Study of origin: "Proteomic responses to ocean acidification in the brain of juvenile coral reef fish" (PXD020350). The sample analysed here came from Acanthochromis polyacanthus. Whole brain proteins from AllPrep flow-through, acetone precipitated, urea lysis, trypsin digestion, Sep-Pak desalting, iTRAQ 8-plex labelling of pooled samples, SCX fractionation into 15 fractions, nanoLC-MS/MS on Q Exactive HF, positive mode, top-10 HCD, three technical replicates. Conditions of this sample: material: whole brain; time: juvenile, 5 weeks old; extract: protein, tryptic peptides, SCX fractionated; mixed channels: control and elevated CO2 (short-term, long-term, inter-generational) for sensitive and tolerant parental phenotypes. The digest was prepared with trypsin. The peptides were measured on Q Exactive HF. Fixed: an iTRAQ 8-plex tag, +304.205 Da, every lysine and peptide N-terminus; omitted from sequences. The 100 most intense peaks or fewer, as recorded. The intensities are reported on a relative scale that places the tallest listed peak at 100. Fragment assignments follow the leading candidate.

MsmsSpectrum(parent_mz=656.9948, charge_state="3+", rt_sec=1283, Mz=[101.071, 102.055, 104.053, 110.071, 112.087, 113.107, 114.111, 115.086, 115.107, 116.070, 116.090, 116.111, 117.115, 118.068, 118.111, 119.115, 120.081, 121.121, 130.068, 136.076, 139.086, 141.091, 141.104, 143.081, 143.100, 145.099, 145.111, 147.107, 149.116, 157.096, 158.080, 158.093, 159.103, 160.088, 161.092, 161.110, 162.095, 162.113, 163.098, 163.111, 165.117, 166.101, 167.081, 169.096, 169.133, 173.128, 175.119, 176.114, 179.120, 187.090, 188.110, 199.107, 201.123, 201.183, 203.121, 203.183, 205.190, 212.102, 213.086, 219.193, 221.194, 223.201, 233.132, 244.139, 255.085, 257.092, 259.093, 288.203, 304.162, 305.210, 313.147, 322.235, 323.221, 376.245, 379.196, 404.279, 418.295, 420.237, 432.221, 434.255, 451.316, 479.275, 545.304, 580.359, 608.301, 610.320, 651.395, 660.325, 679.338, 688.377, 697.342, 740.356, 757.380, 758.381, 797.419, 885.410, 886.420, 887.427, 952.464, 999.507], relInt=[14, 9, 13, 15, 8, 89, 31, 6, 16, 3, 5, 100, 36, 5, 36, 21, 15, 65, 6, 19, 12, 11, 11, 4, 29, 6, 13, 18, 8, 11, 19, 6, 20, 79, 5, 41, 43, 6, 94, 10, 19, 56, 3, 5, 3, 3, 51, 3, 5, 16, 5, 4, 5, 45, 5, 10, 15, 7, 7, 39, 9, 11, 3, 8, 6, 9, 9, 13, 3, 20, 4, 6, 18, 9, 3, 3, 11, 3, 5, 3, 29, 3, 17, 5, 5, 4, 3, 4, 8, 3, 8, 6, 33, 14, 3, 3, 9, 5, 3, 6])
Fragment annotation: 175.119 -> y1 +R, 304.162 -> y2 +E, 432.221 -> y3 +Q, 545.304 -> y4 +L, 660.325 -> y5 +D, 757.380 -> y6 +P, 379.196 -> y6++, 886.420 -> y7 +E, 999.507 -> y8 +L, 479.275 -> b2 +SS, 610.320 -> b3 +M, 697.342 -> b4 +S, 158.093 -> y1-NH3, 740.356 -> y6-NH3, 679.338 -> b4-H2O, 952.464 -> b7-H2O, 101.071 -> Imm-Q, 102.055 -> Imm-E, 104.053 -> Imm-M, 112.087 -> Imm-R-NH3, 305.210 -> whole tag, 113.107 -> tag reporter, 114.111 -> tag reporter, 115.107 -> tag reporter, 116.111 -> tag reporter, 117.115 -> tag reporter, 118.111 -> tag reporter, 119.115 -> tag reporter, 121.121 -> tag reporter, 758.381 -> y6 M+1, 887.427 -> y7 M+1
Putative peptide: SSMSVSSLEPDLQER - 90%
Modified residues: only the fixed ones
Error: -7.7 ppm
Explained intensity: 41%
From protein: Sidoreflexin (A0A3Q1GE95)
Taxon: Acanthochromis polyacanthus
Precursor neutral mass: 1967.963 Da
Stretches of unproven order: S1-S2, V5-S7